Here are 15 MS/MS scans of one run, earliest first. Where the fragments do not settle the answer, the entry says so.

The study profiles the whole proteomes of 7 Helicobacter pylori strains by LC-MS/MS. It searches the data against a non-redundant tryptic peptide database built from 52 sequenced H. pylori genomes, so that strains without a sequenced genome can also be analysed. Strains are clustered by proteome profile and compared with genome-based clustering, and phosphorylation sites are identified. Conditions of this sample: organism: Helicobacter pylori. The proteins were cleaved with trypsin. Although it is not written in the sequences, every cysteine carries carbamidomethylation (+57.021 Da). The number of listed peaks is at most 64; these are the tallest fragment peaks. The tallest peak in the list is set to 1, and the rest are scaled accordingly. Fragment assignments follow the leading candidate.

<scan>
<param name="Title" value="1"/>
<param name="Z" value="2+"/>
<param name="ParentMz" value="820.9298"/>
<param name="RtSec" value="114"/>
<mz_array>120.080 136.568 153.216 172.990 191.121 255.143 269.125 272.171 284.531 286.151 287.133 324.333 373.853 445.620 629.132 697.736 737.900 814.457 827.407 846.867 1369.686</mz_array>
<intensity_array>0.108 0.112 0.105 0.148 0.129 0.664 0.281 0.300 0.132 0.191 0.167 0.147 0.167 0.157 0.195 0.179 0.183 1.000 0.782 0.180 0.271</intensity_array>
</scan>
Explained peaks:
y2: 272.171
y7: 814.457
b2: 286.151
b7: 827.407
b12: 1369.686
y2-NH3: 255.143
b2-NH3: 269.125
F immonium: 120.080
Assignment: ERLNANEPLFANPR
Confidence: 60%

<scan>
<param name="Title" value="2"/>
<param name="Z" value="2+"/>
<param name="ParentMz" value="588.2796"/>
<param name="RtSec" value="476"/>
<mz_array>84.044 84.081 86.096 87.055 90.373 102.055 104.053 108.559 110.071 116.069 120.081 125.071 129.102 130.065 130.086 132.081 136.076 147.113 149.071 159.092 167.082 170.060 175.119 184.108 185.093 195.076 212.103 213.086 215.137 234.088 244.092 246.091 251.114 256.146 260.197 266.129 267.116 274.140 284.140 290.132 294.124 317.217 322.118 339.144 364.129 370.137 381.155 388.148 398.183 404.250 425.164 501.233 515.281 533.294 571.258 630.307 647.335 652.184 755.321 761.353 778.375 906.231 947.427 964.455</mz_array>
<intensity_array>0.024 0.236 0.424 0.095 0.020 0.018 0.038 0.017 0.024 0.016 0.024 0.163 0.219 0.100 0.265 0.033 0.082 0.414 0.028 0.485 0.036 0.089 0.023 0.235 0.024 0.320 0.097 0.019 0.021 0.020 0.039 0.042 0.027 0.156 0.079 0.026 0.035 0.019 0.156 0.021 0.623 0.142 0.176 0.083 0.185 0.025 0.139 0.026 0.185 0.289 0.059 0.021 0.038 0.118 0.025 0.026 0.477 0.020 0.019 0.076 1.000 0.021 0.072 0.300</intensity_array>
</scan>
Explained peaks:
y1: 147.113
y2: 260.197
y3: 317.217
y4: 404.250
y5: 533.294
y6: 647.335
y7: 778.375
y8: 964.455
b2: 212.103
b3: 398.183
y1-H2O: 129.102
y1-NH3: 130.086
y5-H2O: 515.281
y6-NH3: 630.307
y7-NH3: 761.353
y8-NH3: 947.427
b2-NH3: 195.076
b3-NH3: 381.155
a1: 87.055
a2: 184.108
internal-NE: 244.092
internal-MN: 246.091
internal-PW-CO: 256.146
internal-PW: 284.140
internal-NESG: 388.148
E-H2O immonium: 84.044
K-NH3 immonium: 84.081
L/I immonium: 86.096
E immonium: 102.055
M immonium: 104.053
W immonium: 159.092
Assignment: NPWMNESGIK
Confidence: 99%
Matched intensity: 75% | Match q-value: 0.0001

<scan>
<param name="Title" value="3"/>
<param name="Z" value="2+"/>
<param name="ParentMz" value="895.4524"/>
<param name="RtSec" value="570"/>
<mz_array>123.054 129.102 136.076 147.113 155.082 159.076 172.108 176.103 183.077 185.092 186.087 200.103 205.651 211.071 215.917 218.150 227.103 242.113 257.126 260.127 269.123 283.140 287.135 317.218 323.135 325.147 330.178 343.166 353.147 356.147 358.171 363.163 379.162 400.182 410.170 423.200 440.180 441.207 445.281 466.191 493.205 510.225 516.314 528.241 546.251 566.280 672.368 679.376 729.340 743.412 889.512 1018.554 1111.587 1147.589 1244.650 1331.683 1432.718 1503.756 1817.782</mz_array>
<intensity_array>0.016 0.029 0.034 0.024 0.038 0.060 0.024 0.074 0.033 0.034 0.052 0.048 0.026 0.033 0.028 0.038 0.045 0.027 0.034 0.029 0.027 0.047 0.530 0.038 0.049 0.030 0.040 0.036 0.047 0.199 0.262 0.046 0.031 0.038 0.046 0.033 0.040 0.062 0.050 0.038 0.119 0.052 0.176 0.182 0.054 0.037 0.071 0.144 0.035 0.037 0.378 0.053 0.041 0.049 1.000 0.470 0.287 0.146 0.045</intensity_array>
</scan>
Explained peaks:
y1: 147.113
y2: 218.150
y3: 317.218
y4: 445.281
y5: 516.314
y6: 679.376
y8: 889.512
y9: 1018.554
y10: 1147.589
y11: 1244.650
y12: 1331.683
y13: 1432.718
y14: 1503.756
b2: 159.076
b3: 287.135
b4: 358.171
b6: 546.251
y1-H2O: 129.102
b3-H2O: 269.123
b5-H2O: 441.207
b6-H2O: 528.241
a4: 330.178
internal-QA-CO: 172.108
internal-SP: 185.092
internal-GQ: 186.087
internal-QA: 200.103
internal-PE: 227.103
internal-GQA: 257.126
internal-PEE: 356.147
internal-YAQ: 363.163
internal-PEEPI: 566.280
internal-PIYAQV: 672.368
internal-PEEPIY: 729.340
Y immonium: 136.076
Assignment: TGQATSPEEPIYAQVAK
Confidence: 99%
Matched intensity: 82% | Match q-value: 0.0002

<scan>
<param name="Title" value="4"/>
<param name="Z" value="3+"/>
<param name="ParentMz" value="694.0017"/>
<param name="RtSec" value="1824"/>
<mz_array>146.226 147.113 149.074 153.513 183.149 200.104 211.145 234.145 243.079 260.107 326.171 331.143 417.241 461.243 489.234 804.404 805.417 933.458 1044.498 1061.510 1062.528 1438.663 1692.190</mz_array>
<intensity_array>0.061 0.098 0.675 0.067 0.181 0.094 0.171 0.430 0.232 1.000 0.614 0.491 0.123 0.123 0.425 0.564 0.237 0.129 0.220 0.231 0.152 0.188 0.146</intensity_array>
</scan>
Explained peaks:
y1: 147.113
y2: 234.145
y7: 804.404
y8: 933.458
y9: 1061.510
y12: 1438.663
b2: 260.107
b3: 331.143
b2-NH3: 243.079
internal-PL-CO: 183.149
internal-QA: 200.104
internal-PL: 211.145
internal-PLD: 326.171
internal-PLDY: 489.234
Assignment: MQATPLDYVQEPSKEESK
Confidence: 90%
Matched intensity: 73% | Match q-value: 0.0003

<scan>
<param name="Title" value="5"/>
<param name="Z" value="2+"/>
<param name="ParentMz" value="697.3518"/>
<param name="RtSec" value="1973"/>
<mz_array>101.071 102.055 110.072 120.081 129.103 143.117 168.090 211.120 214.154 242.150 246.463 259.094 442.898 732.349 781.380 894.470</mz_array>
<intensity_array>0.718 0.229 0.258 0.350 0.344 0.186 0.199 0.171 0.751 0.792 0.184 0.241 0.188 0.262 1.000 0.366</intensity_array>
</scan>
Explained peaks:
y6: 781.380
y7: 894.470
b2: 259.094
a1: 102.055
Q immonium: 101.071
Assignment: EELQLSYVQER
Confidence: 90%
Matched intensity: 41% | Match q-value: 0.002

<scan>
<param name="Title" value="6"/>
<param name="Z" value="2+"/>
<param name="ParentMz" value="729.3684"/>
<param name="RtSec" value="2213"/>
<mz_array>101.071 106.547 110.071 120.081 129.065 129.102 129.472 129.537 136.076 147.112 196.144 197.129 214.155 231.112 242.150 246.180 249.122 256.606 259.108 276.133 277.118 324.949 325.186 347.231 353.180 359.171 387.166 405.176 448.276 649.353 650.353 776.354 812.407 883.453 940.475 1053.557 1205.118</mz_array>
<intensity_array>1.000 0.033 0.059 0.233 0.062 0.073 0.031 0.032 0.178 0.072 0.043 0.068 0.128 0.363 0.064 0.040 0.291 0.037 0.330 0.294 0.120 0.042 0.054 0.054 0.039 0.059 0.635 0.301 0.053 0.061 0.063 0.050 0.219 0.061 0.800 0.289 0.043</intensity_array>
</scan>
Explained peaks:
y1: 147.112
y2: 246.180
y3: 347.231
y4: 448.276
y6: 649.353
y7: 812.407
y8: 883.453
y9: 940.475
y10: 1053.557
b2: 277.118
b3: 405.176
y1-H2O: 129.102
b2-H2O: 259.108
b3-H2O: 387.166
a2: 249.122
internal-GA: 129.065
internal-QI-CO: 214.155
internal-QI: 242.150
internal-FQ: 276.133
Q immonium: 101.071
F immonium: 120.081
Y immonium: 136.076
Assignment: EFQIGAYSNTTVK
Confidence: 99%
Matched intensity: 84% | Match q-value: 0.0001

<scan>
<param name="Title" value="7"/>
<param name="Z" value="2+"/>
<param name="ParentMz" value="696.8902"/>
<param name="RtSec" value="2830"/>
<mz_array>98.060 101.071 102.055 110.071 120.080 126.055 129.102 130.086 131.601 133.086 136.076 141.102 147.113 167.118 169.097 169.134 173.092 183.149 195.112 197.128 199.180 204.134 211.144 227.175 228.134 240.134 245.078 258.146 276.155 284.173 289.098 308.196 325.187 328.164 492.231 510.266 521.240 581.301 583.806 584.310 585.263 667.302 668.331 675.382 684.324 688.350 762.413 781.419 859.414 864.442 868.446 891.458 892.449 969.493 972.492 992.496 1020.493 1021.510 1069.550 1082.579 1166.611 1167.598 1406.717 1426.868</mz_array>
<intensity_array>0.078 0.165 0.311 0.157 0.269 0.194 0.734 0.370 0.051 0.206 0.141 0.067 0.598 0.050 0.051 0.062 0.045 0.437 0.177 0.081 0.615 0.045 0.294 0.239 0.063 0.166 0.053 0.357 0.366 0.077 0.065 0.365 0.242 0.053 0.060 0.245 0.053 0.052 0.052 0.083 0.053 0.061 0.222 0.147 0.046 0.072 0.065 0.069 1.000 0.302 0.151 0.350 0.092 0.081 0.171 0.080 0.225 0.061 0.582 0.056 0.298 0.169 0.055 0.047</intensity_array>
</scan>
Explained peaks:
y1: 147.113
y2: 276.155
y4: 492.231
y8: 859.414
y9: 972.492
y10: 1069.550
y11: 1166.611
y11(2+): 583.806
b2: 227.175
y1-H2O: 129.102
y1-NH3: 130.086
y2-H2O: 258.146
a2: 199.180
internal-LPP: 308.196
internal-LPN: 325.187
E immonium: 102.055
Assignment: LLPPLPNGVSEEK
Confidence: 99%
Matched intensity: 52% | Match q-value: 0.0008

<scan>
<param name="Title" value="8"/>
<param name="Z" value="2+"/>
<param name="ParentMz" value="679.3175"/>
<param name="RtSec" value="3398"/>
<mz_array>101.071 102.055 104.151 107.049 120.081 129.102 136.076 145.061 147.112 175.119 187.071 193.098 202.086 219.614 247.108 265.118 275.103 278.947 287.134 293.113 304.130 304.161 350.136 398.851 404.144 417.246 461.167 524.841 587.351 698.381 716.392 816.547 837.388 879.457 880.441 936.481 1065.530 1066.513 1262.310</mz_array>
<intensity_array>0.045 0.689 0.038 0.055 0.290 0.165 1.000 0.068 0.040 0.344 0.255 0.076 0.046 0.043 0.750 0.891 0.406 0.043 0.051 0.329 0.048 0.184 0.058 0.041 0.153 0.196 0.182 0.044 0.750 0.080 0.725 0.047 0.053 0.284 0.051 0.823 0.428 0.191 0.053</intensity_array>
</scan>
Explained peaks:
y1: 175.119
y2: 304.161
y3: 417.246
y5: 587.351
y6: 716.392
y7: 879.457
y8: 936.481
y9: 1065.530
b2: 293.113
y2-NH3: 287.134
y6-H2O: 698.381
b2-H2O: 275.103
b3-H2O: 404.144
b4-H2O: 461.167
a1: 102.055
a2: 265.118
internal-EG: 187.071
internal-YEG: 350.136
Y immonium: 136.076
Assignment: EYEGYEGLIER
Confidence: 99%
Matched intensity: 78% | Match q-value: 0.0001

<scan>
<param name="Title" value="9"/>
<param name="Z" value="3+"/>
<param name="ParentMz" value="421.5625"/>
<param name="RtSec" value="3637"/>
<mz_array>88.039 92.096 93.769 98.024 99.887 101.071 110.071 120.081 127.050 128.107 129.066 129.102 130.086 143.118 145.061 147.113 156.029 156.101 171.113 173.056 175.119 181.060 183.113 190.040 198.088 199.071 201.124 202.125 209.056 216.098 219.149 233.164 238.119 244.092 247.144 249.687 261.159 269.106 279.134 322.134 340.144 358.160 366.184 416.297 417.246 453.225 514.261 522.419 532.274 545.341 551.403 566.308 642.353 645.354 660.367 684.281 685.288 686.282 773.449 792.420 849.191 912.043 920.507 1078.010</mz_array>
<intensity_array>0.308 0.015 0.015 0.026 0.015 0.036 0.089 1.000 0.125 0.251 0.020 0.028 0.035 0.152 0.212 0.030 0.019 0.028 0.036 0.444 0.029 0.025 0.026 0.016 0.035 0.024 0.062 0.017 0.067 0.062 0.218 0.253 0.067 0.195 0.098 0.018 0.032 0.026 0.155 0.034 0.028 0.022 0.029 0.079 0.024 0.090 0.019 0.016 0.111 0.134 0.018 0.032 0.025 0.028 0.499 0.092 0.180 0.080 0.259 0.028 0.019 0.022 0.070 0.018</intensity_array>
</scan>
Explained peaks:
y1: 147.113
y3: 416.297
y4: 545.341
y5: 660.367
y6: 773.449
b2: 173.056
b3: 244.092
y1-H2O: 129.102
y1-NH3: 130.086
y5-H2O: 642.353
a1: 88.039
a2: 145.061
a3: 216.098
internal-GA-CO: 101.071
internal-GA: 129.066
internal-AV-CO: 143.118
internal-AV: 171.113
internal-VF-CO: 219.149
internal-FL-CO: 233.164
internal-VF: 247.144
internal-FL: 261.159
internal-LDE: 358.160
internal-DEIR: 514.261
F immonium: 120.081
Assignment: DGAVFLDEIRK
Confidence: 99%
Matched intensity: 67% | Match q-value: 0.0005

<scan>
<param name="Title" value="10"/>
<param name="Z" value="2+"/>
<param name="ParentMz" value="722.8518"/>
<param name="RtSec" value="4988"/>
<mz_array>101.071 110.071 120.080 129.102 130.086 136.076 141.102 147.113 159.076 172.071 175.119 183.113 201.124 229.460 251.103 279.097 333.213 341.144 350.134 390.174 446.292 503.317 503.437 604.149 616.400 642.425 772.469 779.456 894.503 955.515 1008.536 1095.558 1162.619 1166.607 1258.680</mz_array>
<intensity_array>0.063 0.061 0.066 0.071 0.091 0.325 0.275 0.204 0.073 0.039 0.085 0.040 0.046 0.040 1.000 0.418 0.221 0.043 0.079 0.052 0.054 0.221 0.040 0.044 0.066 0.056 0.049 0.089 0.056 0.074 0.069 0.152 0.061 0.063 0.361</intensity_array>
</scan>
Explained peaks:
y1: 147.113
y3: 333.213
y4: 446.292
y5: 503.317
y6: 616.400
y7: 779.456
y8: 894.503
y9: 1008.536
y10: 1095.558
y11: 1166.607
b2: 279.097
b3: 350.134
y1-H2O: 129.102
y1-NH3: 130.086
a2: 251.103
internal-AS: 159.076
internal-LS-H2O: 183.113
internal-LS: 201.124
Y immonium: 136.076
Assignment: DYASNDYLGLSVK
Confidence: 99%
Matched intensity: 70% | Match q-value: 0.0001

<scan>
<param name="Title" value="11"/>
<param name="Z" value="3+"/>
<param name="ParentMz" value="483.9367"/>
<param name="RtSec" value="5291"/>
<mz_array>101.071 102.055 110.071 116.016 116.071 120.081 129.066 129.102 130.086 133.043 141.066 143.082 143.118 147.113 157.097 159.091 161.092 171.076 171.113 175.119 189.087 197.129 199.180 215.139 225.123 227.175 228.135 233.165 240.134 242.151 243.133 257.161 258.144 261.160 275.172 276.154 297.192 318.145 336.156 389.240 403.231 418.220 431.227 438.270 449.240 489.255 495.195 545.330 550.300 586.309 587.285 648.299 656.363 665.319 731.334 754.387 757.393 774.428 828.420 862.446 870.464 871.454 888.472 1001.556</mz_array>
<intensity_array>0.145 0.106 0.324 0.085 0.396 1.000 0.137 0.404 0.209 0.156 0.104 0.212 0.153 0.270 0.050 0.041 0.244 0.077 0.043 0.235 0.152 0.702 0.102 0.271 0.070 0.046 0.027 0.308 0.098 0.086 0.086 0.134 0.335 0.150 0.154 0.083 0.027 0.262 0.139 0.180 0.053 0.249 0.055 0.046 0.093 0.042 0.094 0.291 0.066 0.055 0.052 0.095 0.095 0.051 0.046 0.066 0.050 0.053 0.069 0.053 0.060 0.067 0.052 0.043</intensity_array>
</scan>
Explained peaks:
y1: 147.113
y2: 276.154
y3: 389.240
y5: 545.330
y8: 888.472
y9: 1001.556
b2: 189.087
b3: 336.156
b4: 449.240
y1-H2O: 129.102
y1-NH3: 130.086
y2-H2O: 258.144
y6-NH3: 656.363
y8-H2O: 870.464
y8-NH3: 871.454
b2-H2O: 171.076
b3-H2O: 318.145
b4-H2O: 431.227
a2: 161.092
Q immonium: 101.071
E immonium: 102.055
F immonium: 120.081
Assignment: STFIINTQGVLEK
Confidence: 99%
Matched intensity: 45% | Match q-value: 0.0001

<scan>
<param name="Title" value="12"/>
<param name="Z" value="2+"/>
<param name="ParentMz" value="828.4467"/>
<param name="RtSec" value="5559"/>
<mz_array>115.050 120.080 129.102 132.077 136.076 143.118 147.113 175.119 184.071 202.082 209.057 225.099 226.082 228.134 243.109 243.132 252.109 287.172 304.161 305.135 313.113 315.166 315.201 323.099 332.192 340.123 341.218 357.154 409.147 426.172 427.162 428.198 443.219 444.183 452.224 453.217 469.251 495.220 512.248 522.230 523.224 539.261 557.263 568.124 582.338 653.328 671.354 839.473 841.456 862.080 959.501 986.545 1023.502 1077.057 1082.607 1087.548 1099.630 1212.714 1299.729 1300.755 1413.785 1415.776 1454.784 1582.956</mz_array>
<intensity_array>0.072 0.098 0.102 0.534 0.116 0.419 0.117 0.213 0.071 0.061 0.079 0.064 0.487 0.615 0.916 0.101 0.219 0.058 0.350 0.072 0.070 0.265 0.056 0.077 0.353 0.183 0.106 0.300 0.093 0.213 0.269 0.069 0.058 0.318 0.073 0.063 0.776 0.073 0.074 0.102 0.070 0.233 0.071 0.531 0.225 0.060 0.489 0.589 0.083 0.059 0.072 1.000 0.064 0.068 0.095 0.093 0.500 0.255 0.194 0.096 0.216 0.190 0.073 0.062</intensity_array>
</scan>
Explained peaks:
y1: 147.113
y3: 332.192
y4: 469.251
y5: 582.338
y8: 839.473
y9: 986.545
y10: 1099.630
y11: 1212.714
y12: 1299.729
y13: 1413.785
b2: 243.109
b3: 357.154
b4: 444.183
b5: 557.263
y1-H2O: 129.102
y3-NH3: 315.166
y4-NH3: 452.224
y10-NH3: 1082.607
b2-H2O: 225.099
b2-NH3: 226.082
b3-NH3: 340.123
b4-H2O: 426.172
b4-NH3: 427.162
b5-H2O: 539.261
b6-NH3: 653.328
internal-NS-H2O: 184.071
internal-NS: 202.082
internal-HN: 252.109
F immonium: 120.080
Assignment: NQNSLIFGSLIHNAK
Confidence: 99%
Matched intensity: 61% | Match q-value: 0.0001

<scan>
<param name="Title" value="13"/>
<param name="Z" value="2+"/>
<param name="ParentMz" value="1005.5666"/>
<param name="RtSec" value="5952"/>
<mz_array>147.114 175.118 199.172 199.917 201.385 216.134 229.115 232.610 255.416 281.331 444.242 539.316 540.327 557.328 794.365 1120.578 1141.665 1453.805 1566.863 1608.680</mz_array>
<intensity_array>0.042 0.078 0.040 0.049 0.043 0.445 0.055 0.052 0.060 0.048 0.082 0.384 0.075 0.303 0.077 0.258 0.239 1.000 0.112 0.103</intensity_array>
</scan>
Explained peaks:
y1: 175.118
y10: 1141.665
y13: 1453.805
y14: 1566.863
b2: 229.115
b4: 444.242
b5: 557.328
b5-H2O: 539.316
internal-SK: 216.134
Assignment: EVSKLPNTPVELSSIQLR
Confidence: 90%
Matched intensity: 76% | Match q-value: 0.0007

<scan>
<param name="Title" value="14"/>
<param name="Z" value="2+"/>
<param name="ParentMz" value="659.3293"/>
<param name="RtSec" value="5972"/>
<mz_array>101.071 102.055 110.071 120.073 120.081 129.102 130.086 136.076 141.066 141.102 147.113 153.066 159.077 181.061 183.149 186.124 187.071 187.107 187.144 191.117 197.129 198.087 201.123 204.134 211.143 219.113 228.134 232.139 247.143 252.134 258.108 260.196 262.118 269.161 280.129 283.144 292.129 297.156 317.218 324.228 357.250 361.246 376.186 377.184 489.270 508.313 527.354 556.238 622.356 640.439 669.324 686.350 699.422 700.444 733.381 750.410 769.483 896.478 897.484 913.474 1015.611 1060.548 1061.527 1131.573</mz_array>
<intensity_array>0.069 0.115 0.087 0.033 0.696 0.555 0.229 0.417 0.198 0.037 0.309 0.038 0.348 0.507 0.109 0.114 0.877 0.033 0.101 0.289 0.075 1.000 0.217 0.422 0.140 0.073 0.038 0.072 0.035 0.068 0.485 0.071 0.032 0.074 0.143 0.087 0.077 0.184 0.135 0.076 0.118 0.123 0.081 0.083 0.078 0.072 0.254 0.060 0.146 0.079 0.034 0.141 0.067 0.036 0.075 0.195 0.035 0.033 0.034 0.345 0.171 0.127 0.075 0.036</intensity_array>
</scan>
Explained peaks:
y1: 147.113
y2: 260.196
y3: 361.246
y4: 508.313
y5: 622.356
y6: 750.410
y7: 913.474
y8: 1060.548
y9: 1131.573
b2: 187.071
b3: 258.108
y1-H2O: 129.102
y1-NH3: 130.086
y6-NH3: 733.381
a2: 159.077
internal-AF-CO: 191.117
internal-AF: 219.113
internal-NF: 262.118
internal-YQ: 292.129
Q immonium: 101.071
E immonium: 102.055
F immonium: 120.081
Y immonium: 136.076
Assignment: GEAFYQNFTLK
Confidence: 99%
Matched intensity: 52% | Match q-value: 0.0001

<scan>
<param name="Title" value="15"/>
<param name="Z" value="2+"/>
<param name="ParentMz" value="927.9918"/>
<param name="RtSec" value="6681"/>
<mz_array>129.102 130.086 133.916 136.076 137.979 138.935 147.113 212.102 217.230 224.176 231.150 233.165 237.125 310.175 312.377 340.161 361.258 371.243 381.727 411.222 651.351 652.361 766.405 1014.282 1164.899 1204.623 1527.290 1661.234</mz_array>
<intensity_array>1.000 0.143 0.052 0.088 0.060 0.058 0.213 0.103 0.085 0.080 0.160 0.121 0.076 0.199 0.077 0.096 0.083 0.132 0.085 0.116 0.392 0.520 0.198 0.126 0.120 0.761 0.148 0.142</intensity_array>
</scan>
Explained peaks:
y1: 147.113
y2: 310.175
y3: 411.222
y5: 652.361
y6: 766.405
y10: 1204.623
b5: 651.351
y1-H2O: 129.102
y1-NH3: 130.086
b2-H2O: 224.176
b3-H2O: 371.243
a3: 361.258
internal-PN: 212.102
internal-PNQ: 340.161
Y immonium: 136.076
Assignment: KLFFDPNQVNLQTYK
Confidence: 90%
Matched intensity: 76% | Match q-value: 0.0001